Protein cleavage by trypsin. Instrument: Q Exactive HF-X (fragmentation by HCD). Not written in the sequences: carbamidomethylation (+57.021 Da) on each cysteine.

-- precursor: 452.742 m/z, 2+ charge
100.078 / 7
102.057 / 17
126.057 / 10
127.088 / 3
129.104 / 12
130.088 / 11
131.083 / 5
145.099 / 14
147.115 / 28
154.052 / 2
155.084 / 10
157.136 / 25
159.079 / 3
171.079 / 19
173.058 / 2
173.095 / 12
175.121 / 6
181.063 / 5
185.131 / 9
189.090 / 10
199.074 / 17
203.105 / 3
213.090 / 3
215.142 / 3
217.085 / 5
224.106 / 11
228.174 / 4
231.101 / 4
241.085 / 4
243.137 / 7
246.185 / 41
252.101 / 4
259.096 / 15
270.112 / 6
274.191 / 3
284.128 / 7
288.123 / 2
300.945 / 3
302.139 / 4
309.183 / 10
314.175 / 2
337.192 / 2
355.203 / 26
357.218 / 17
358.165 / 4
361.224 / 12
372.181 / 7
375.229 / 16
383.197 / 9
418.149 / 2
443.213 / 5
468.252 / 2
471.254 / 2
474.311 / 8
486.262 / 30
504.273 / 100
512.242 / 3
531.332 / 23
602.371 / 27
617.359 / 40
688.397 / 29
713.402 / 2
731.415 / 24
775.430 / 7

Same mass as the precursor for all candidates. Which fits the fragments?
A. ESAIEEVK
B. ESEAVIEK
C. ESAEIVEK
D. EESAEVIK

A, peptide ESAIEEVK.

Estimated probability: 0.99
Peak annotations: 147.115: y1; 246.185: y2; 375.229: y3; 504.273: y4; 617.359: y5; 309.183: y5(2+); 688.397: y6; 775.430: y7; 217.085: b2; 288.123: b3; 129.104: y1-H2O; 130.088: y1-NH3; 228.174: y2-H2O; 357.218: y3-H2O; 486.262: y4-H2O; 199.074: b2-H2O; 270.112: b3-H2O; 383.197: b4-H2O; 512.242: b5-H2O; 102.057: a1; 189.090: a2; 131.083: internal-SA-CO; 157.136: internal-AI-CO; 159.079: internal-SA; 185.131: internal-AI; 215.142: internal-IE-CO; 231.101: internal-EE-CO; 241.085: internal-EE-H2O; 243.137: internal-IE; 259.096: internal-EE; 314.175: internal-AIE; 358.165: internal-EEV; 372.181: internal-IEE; 471.254: internal-IEEV